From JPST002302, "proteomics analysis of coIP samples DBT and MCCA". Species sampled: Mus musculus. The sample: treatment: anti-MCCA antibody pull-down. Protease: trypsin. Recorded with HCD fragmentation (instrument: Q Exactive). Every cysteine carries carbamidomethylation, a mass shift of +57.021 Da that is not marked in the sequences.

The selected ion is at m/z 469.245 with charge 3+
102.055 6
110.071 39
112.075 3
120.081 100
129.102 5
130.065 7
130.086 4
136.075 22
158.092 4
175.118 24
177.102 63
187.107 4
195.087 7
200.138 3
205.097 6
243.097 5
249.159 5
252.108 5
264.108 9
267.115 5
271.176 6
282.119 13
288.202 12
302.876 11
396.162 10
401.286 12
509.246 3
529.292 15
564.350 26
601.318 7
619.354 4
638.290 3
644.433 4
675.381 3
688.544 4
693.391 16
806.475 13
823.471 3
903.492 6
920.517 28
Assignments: 175.118 = y1; 288.202 = y2; 401.286 = y3; 564.350 = y4; 693.391 = y5; 806.475 = y6; 920.517 = y7; 529.292 = y8^2; 601.318 = y10^2; 205.097 = b2; 158.092 = y1-NH3; 271.176 = y2-NH3; 675.381 = y5-H2O; 903.492 = y7-NH3; 177.102 = a2; 195.087 = int(GH); 252.108 = int(HN); 264.108 = int(SGH-H2O); 282.119 = int(SGH); 396.162 = int(SGHN); 102.055 = imm E; 110.071 = imm H; 120.081 = imm F; 136.075 = imm Y
Best hit: GFSGHNLEYLLR
Certainty: confident, 99%
Alternative assignments: none
Formula: C64H96N18O18 | Calculated monoisotopic mass: 1404.7150 Da | Backbone bonds with an ion: 9 of 11 | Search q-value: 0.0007 | From protein: Glutathione-specific gamma-glutamylcyclotransferase 1 (Chac1, Q8R3J5) | Location: 171-182 | Neutral mass: 1404.713 Da